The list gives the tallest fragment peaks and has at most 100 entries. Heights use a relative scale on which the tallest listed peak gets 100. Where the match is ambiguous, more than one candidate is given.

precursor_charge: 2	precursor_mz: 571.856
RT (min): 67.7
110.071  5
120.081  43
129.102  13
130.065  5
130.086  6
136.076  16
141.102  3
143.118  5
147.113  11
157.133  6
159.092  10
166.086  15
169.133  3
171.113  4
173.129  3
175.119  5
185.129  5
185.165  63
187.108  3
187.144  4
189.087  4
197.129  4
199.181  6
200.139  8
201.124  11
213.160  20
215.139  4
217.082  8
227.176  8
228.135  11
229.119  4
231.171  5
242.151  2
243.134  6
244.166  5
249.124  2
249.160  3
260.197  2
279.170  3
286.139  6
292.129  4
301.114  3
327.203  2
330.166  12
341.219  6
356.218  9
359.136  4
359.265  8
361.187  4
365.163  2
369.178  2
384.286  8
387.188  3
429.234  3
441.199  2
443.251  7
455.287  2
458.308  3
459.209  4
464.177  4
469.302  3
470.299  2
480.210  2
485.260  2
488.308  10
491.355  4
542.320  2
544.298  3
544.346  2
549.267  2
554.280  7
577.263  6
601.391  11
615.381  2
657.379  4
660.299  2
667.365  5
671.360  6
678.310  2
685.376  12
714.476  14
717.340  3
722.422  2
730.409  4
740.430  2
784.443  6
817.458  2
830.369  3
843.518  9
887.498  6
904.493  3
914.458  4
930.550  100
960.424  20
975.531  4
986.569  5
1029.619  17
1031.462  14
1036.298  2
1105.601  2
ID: IVSEIIELVK (prob. 99%)
Chemical formula: C53H95N11O16
Calculated mass: 1141.6958 Da
Intensity explained: 44%
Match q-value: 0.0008
Measured neutral mass: 1141.697 Da
Residues the ladder does not order: L8-V9
Peak identities:
y1	147.113
y3	359.265
y4	488.308
y5	601.391
y6	714.476
y7	843.518
y8	930.550
y9	1029.619
b2	213.160
b4	429.234
b5	542.320
b7	784.443
y1-H2O	129.102
y1-NH3	130.086
y4-H2O	470.299
a2	185.165
internal-SEI	330.166
internal-EII	356.218
internal-SEII	443.251
internal-IELV	455.287
internal-IIEL	469.302
internal-EIIE	485.260

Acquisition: Protease for the digest: trypsin. Tandem mass spectra were obtained on Orbitrap Exploris 480.